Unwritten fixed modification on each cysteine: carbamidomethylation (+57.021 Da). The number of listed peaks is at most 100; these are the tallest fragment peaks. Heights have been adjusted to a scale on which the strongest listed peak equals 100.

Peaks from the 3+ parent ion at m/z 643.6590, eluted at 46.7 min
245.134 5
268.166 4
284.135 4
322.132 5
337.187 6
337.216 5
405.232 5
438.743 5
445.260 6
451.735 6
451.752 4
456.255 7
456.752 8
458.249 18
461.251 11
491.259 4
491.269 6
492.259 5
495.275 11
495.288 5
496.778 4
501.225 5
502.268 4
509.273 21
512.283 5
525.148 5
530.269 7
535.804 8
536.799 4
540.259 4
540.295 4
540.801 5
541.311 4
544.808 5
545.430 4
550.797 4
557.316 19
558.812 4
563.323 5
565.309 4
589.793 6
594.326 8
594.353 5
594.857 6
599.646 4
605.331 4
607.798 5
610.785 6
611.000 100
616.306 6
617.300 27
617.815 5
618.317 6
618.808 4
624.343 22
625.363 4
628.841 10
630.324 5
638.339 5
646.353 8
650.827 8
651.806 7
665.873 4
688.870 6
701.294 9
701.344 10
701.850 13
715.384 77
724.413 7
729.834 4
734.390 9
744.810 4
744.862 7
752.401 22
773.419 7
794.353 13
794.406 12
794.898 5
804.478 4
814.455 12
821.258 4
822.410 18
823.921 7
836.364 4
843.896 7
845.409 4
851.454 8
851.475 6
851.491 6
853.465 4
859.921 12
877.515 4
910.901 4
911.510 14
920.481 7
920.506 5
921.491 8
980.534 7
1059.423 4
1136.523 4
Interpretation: ERPLQQVS[Phospho]PVASVPWR
P(correct): 99%
Elemental formula: C83H134N25O26P
Mass error: -6.1 ppm
Cleavages seen: 9 of 15
Protein: Uncharacterized protein KIAA1671 (KIAA1671, Q9BY89)
Organism: Homo sapiens
Precursor neutral mass: 1927.955 Da
Residues whose order the peaks leave open: E1-R2, P3-Q5, A11-S12, P14-R16
Fragment ions: parent-H3PO4^3 at 611.000 | y6 at 715.384 | b6 at 752.401 | b5 at 624.343 | b9-H3PO4^2 at 509.273 | y4 at 557.316 | y3 at 458.249 | y14^2 at 822.410 | y8 at 911.510 | y7 at 814.455 | b6-H2O at 734.390 | b11-H3PO4^2 at 594.326 | b8-H3PO4 isotope at 921.491 | y9-H3PO4 at 980.534 | y14-H3PO4^2 at 773.419 | y8^2 at 456.255 | b8-H3PO4 at 920.481 | b7 at 851.475 | b10^2 at 607.798 | b8-NH3^2 at 501.225 | int(PW) at 284.135 | b10-H3PO4^2 at 558.812 | y4-NH3 at 540.295 | int(PVA) at 268.166

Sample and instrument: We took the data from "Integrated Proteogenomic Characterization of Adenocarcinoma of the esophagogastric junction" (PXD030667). The sample analysed here came from Homo sapiens. The digesting enzyme was trypsin. MS used: autoflex.